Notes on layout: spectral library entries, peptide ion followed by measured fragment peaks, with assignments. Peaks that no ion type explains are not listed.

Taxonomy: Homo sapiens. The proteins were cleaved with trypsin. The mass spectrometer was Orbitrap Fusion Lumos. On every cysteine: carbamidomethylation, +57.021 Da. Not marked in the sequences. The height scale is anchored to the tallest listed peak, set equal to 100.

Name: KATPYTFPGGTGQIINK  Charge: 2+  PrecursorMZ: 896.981
147.112  22.5 y1
200.138  28.9 b2
261.155  55.6 y2
301.187  41.9 b3
374.242  45.1 y3
484.256  27.3 y10-NH3^2
498.231  43.2 internal PGGTGQ
791.400  48.5 b7-H2O
809.409  61.0 b7
984.547  100.0 y10
1131.613  45.3 y11
1306.659  45.5 b13
1492.769  64.9 y14
ID confidence: very strong